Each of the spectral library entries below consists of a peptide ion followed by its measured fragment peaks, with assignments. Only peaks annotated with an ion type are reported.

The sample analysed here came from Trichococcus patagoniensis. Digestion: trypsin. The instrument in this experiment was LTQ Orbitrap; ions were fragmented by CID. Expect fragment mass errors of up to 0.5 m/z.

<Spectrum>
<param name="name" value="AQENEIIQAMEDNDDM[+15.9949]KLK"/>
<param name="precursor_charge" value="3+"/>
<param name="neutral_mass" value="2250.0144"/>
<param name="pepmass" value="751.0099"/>
<mz_values>727.38 784.00 840.25 904.80 961.74 1017.55 1026.65</mz_values>
<intensity_values>10 11 7 3 14 12 100</intensity_values>
<ion>"y(12)²⁺" "y(13)²⁺" "y(14)²⁺" "y(15)²⁺" "y(16)²⁺" "y(17)-H2O²⁺" "y(17)²⁺"</ion>
</Spectrum>
How sure: strong, 85%
Other possibilities: AQENEIIQAM[+15.9949]EDNDDMKLK	very weak, 10%

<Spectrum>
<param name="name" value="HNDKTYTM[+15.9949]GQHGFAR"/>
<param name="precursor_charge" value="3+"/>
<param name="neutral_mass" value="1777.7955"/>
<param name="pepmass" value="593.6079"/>
<mz_values>252.14 450.31 460.44 542.26 547.97 587.25 642.95 707.19 764.40 772.27 803.08 812.68 821.48 919.44 1020.41 1183.51 1284.72</mz_values>
<intensity_values>18 11 8 34 41 30 29 24 45 15 6 18 100 7 6 5 9</intensity_values>
<ion>"b(2)" "y(4)" "y(8)²⁺" "y(14)-H2O³⁺ or y(14)-NH3³⁺" "y(14)³⁺" "y(5)" "y(11)²⁺" "y(12)²⁺" "y(13)²⁺" "y(7)" "b(14)²⁺" "y(14)-H2O²⁺ or y(14)-NH3²⁺" "y(14)²⁺" "y(8)" "y(9)" "y(10)" "y(11)"</ion>
</Spectrum>
How sure: very strong, 99%

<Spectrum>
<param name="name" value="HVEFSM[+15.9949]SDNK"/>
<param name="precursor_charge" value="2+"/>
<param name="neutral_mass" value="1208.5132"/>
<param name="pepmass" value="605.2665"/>
<mz_values>209.17 237.30 261.18 348.04 513.10 596.22 697.11 729.13 747.22 844.24 949.22 973.43 974.32 1063.26 1072.30</mz_values>
<intensity_values>16 23 9 20 10 56 16 4 11 23 43 100 10 7 27</intensity_values>
<ion>"a(2)" "b(2)" "y(2)" "b(3)-H2O" "b(4)" "parent-H2O²⁺" "y(6)" "b(6)-H2O" "b(6)" "y(7)" "b(8)" "y(8)" "y(8)+i" "b(9)" "y(9)"</ion>
</Spectrum>
How sure: very strong, 99%

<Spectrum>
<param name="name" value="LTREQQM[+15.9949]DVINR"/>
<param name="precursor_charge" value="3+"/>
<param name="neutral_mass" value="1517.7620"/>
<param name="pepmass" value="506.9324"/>
<mz_values>402.28 446.30 452.49 500.36 559.27 616.06 652.81</mz_values>
<intensity_values>40 40 47 100 24 31 70</intensity_values>
<ion>"y(3)" "y(7)²⁺" "b(7)²⁺" "b(4)" "b(9)²⁺" "b(10)²⁺" "y(10)²⁺"</ion>
</Spectrum>
How sure: very strong, 99%